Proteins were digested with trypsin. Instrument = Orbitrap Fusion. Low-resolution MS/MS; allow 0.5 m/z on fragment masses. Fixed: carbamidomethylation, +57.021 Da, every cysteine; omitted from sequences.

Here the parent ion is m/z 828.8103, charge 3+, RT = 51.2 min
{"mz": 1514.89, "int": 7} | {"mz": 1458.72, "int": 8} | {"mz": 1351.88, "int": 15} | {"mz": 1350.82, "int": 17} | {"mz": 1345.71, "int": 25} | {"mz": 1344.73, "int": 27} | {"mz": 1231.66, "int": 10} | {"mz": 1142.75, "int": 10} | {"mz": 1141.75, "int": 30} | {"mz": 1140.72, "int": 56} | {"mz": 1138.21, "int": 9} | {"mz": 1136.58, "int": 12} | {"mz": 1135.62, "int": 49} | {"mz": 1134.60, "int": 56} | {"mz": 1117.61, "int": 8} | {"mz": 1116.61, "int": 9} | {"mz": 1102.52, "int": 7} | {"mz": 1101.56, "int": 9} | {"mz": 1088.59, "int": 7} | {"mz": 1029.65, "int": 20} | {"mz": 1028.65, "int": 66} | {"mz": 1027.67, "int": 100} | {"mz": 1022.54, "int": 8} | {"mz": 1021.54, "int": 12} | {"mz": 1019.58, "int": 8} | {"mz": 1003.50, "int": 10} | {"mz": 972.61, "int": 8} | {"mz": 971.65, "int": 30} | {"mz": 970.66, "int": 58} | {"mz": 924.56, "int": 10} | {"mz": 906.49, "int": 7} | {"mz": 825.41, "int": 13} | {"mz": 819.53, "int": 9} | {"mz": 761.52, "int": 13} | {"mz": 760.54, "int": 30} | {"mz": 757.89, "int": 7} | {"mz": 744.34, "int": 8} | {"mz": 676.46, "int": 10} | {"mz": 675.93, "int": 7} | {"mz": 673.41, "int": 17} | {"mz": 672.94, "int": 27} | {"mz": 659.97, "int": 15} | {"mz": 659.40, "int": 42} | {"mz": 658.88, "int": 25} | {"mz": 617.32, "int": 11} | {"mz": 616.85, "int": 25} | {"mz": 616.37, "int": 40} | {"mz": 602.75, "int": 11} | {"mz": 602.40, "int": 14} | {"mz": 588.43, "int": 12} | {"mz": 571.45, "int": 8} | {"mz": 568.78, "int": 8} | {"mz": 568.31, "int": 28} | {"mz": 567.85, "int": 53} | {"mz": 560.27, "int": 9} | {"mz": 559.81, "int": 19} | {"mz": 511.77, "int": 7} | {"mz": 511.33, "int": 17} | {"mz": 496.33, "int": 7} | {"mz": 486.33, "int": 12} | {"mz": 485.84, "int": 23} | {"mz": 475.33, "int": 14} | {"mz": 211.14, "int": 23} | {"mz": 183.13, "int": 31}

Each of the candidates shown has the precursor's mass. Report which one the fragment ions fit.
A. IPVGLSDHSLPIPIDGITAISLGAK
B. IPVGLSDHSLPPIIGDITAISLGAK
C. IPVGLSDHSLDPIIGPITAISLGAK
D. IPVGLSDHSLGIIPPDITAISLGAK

C fits best. Per candidate, the matched b and y ions number 13 for A, 13 for B, 24 for C and 12 for D.

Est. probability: 0.99
Identified fragments:
* 475.33 = y5
* 588.43 = y6 +I
* 659.40 = y7 +A
* 760.54 = y8 +T
* 970.66 = y10 +PI
* 485.84 = y10(2+)
* 1027.67 = y11 +G
* 1140.72 = y12 +I
* 1350.82 = y14 +PI
* 675.93 = y14(2+)
* 1003.50 = y20(2+)
* 1088.59 = y22(2+) +GL
* 211.14 = b2 +IP
* 819.53 = b8
* 906.49 = b9 +S
* 1019.58 = b10 +L
* 1134.60 = b11 +D
* 567.85 = b11(2+)
* 1231.66 = b12 +P
* 616.37 = b12(2+)
* 1344.73 = b13 +I
* 672.94 = b13(2+)
* 1514.89 = b15 +IG
* 757.89 = b15(2+)
* 1116.61 = b11-H2O
* 183.13 = a2
* 761.52 = y8 iso1
* 971.65 = y10 iso1
* 1028.65 = y11 iso1
* 1117.61 = b11-H2O iso1
* 1135.62 = b11 iso1
* 1141.75 = y12 iso1
* 1345.71 = b13 iso1
* 1351.88 = y14 iso1